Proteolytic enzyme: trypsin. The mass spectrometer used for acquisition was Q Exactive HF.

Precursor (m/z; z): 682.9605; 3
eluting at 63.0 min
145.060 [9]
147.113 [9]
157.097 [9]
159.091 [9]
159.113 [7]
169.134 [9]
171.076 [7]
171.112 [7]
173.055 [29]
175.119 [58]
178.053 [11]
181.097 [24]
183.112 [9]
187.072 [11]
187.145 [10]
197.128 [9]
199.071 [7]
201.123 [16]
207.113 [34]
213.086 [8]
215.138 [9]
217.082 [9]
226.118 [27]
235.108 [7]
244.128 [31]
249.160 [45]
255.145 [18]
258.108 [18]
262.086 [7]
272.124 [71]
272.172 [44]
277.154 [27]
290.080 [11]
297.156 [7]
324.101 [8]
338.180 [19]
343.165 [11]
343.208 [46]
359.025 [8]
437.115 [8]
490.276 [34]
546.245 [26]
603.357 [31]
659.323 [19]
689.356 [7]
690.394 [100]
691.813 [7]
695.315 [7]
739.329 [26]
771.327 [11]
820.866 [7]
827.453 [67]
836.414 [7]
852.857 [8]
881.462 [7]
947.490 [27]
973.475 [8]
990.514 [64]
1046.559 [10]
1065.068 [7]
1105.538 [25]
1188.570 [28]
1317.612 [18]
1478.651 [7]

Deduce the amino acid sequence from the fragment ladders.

Precursor record: m/z 682.9605 | charge 3+ | neutral mass 2045.860 Da.

Here is the y series, read from the C-terminus and starting from water plus a proton (19.018):
y1 175.119: +156.101 = R
y2 272.172: +97.053 = P
y3 343.208: +71.036 = A
y4 490.276: +147.068 = F
y5 603.357: +113.081 = L/I
y6 690.394: +87.037 = S
y7 827.453: +137.059 = H
y8 990.514: +163.061 = Y
y9 1105.538: +115.024 = D
Between the last y ion and the whole peptide (MH+): 941.33 = a gap, left open

Reading from the N-terminal end, the b series starts at a proton (1.007):
b2 173.055: +172.048 = possibly D + G (order not shown)
b3 272.124: +99.069 = V
b4 343.165: +71.041 = A

Given the precursor mass, the b ion at 343.165 and the y ion at 1105.538 break bonds that are 599.17 apart: a gap, left open

The steps fix {172.048}VA{599.17}DYHSLFAPR, where a mass stands for residues that they leave open. Any L could be I.

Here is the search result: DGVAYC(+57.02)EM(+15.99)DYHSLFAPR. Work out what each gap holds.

Gap 172.048 -> DG (172.048)
Gap 599.17 -> YC(+57.02)EM(+15.99) (599.172)
Its calculated mass is 2045.861 Da, and the precursor gives 2045.860.

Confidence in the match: secure
Explained peaks: 145.060 a2, 157.097 int GV, 171.112 int VA, 173.055 b2, 175.119 y1, 183.112 int SL-H2O, 201.123 int SL, 207.113 int AY-CO, 235.108 int AY, 244.128 a3, 255.145 y2-NH3, 262.086 int C(+57.02)E-CO, 272.124 b3, 272.172 y2, 290.080 int C(+57.02)E, 324.101 int YC(+57.02), 338.180 int HSL, 343.165 b4, 343.208 y3, 437.115 int C(+57.02)EM(+15.99), 490.276 y4, 603.357 y5, 690.394 y6, 739.329 y12-CH4SO++, 771.327 y12++, 820.866 y13-CH4SO++, 827.453 y7, 852.857 y13++, 990.514 y8, 1105.538 y9, 1317.612 y11-CH4SO